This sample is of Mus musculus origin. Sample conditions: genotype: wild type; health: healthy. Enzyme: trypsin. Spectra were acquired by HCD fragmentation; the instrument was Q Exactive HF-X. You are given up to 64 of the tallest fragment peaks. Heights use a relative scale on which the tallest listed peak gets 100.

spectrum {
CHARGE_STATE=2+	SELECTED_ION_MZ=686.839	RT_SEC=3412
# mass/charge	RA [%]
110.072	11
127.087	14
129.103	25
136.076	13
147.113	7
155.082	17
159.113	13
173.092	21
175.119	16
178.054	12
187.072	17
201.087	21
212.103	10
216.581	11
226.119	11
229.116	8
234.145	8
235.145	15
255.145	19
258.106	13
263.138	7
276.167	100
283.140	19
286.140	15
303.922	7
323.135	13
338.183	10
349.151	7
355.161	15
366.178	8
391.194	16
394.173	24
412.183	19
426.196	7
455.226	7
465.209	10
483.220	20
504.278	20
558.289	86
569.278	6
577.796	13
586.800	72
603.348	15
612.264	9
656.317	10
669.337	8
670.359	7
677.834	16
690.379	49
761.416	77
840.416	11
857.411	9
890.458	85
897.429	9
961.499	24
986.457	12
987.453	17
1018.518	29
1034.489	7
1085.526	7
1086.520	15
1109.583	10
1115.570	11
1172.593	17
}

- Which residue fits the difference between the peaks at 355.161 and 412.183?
  The gap amounts to 57.022; the matching residue is glycine (G) at residue mass 57.021.

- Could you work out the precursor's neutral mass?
  That works out to 1371.663 Da: (m/z − 1.00728) × 2.

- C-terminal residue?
  Arginine (R).

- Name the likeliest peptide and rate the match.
  AEGPGAEASVLDTR, 99%

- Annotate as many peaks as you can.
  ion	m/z
int(GP-28)	127.087
int(GP)	155.082
a2	173.092
y1	175.119
int(EG)	187.072
b2	201.087
int(GPG)	212.103
int(PGA)	226.119
int(LD)	229.116
b3	258.106
y2	276.167
int(GPGA)	283.140
b4	355.161
y3	391.194
b5-18	394.173
b5	412.183
int(PGAEA)	426.196
a6	455.226
b6-18	465.209
b6	483.220
y4	504.278
y11^2	558.289
y12-18^2	577.796
y12^2	586.800
y5	603.348
b7	612.264
precursor-18^2	677.834
y6	690.379
y7	761.416
y8	890.458
y9	961.499
y10	1018.518
y11	1115.570
y12	1172.593

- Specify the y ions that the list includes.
  y1, y2, y3, y4, y5, y6, y7, y8, y9, y10, y11 and y12.

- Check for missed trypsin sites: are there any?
  There are none.

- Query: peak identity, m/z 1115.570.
  The peak at m/z 1115.570 comes from y11, that is, the last 11 residues (PGAEASVLDTR), charge 1+.